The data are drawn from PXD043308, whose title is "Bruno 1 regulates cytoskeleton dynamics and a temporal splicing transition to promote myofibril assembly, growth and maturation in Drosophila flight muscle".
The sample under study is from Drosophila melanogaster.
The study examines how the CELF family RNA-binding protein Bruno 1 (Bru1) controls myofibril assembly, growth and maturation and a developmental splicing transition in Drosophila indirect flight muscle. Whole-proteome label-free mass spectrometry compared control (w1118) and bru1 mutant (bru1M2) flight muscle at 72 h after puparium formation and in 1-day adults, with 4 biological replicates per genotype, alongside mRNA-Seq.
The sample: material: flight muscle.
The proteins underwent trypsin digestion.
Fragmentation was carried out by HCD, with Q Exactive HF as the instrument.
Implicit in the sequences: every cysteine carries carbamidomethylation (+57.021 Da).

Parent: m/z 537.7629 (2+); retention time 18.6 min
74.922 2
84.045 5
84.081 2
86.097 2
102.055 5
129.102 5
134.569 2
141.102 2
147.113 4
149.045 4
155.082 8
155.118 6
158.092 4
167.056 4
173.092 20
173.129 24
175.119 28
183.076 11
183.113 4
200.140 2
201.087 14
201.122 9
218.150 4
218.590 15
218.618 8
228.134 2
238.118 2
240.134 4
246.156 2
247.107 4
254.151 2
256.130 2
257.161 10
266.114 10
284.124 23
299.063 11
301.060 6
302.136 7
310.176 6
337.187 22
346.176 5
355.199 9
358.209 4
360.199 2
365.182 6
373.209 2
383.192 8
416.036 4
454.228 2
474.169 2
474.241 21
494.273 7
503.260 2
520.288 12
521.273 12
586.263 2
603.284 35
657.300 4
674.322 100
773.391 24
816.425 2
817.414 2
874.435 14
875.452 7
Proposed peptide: EATVAENNAR
Estimated confidence: 0.99
Theoretical neutral mass: 1073.5102 Da; Precursor mass error: +1.0 ppm; Bond coverage: 8 of 9; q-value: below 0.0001; From protein: Lamin-C (LamC, Q03427); Organism: Drosophila melanogaster; Neutral mass: 1073.511 Da
Explained peaks: {"immonium E-H2O": 84.05, "a1": 102.06, "y1-NH3": 158.09, "a2": 173.09, "int. TV-CO": 173.13, "y1": 175.12, "b2-H2O": 183.08, "int. TV-H2O": 183.11, "b2": 201.09, "int. TV": 201.12, "y2": 246.16, "b3-H2O": 284.12, "b3": 302.14, "y3": 360.20, "b4-H2O": 383.19, "b5-H2O": 454.23, "y4": 474.24, "y5-NH3": 586.26, "y5": 603.28, "y6-NH3": 657.30, "y6": 674.32, "y7": 773.39, "y8": 874.44}